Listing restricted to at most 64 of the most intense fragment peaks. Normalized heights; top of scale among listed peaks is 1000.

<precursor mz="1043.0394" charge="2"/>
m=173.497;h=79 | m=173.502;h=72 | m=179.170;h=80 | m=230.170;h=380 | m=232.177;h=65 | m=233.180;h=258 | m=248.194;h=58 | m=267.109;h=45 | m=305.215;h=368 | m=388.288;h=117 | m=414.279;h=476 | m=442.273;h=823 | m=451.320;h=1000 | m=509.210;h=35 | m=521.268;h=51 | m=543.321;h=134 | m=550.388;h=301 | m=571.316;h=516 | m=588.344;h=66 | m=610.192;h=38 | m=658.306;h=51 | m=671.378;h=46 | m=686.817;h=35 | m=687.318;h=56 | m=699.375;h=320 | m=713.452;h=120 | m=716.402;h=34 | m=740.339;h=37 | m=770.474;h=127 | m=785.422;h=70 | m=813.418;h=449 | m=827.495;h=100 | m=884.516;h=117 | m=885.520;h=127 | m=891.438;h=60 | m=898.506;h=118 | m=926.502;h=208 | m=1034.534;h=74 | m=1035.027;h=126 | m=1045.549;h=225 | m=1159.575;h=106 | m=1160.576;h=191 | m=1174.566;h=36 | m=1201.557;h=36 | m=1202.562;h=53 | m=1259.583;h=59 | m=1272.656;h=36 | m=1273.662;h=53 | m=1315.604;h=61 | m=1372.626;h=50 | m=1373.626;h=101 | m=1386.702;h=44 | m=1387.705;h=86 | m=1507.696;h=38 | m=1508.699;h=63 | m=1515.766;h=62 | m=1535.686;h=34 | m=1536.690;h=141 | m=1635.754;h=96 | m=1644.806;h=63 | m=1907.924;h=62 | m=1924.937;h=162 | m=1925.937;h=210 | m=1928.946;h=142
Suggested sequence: [+304.2071]-HEQNIDC[+57.0215]GGGYVK[+304.2071]
Estimated probability: 99%
PTMs: a TMTpro tag on the N-terminus, carbamidomethylation on C7 and a TMTpro tag on K13
Elemental formula: C77[13C]14H143N21[15N]4O28S
Theoretical neutral mass: 2084.0606 Da
Mass error: +1.7 ppm
Cleavages seen: 12 of 12
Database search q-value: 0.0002
Source protein: Calreticulin (Calr, P18418)
Protein's organism: Rattus norvegicus
Fragment matches: 451.320 -> y1, 442.273 -> b1, 571.316 -> b2, 414.279 -> a1, 813.418 -> b4, 305.215 -> intact tag, 699.375 -> b3, 550.388 -> y2, 926.502 -> b5, 543.321 -> a2, 770.474 -> y4, 885.520 -> y6+i, 1035.027 -> parent-NH3^2+i, 713.452 -> y3, 898.506 -> a5, 884.516 -> y6, 1159.575 -> y8, 827.495 -> y5, 1034.534 -> parent-NH3^2, 785.422 -> a4, 1508.699 -> a11+i, 1315.604 -> b9, 687.318 -> b10^2+i, 1202.562 -> b7+i, 1273.662 -> y9+i, 521.268 -> b6^2, 658.306 -> b9^2, 1372.626 -> b10, 671.378 -> a3, 1386.702 -> y10, 1507.696 -> a11, 1272.656 -> y9, 1201.557 -> b7, 686.817 -> b10^2, 1535.686 -> b11

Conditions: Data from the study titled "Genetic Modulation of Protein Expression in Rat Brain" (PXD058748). Derived from Rattus norvegicus. Conditions of this sample: material: whole brain. Protease for the digest: trypsin. Mass spectrometer: Orbitrap Fusion. Fragmentation method: HCD.